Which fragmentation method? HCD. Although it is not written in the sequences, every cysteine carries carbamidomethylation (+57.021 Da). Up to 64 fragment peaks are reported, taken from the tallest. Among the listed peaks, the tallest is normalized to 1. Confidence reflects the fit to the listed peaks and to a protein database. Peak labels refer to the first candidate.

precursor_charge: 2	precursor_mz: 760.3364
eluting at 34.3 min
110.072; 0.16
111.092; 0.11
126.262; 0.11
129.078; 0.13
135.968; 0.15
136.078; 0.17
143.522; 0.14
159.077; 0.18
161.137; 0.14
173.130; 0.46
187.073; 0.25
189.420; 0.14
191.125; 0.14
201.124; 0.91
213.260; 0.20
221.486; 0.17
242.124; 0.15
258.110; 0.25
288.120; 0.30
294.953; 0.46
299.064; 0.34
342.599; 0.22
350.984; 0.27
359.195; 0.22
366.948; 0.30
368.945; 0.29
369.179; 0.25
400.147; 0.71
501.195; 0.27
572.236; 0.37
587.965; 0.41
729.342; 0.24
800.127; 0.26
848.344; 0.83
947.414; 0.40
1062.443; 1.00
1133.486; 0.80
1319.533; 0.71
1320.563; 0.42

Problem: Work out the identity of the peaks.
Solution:
400.147 y3 +HED
501.195 y4 +T
572.236 y5 +A
848.344 y7 +EF
947.414 y8 +V
1062.443 y9 +D
1133.486 y10 +A
1319.533 y12 +GE
201.124 b2 +VT
369.179 b4-H2O
173.130 a2
159.077 internal TG
187.073 internal GE
258.110 internal GEA
288.120 internal TGE
110.072 immonium H

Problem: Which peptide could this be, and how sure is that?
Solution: VTGEADVEFATHED (confidence 99%)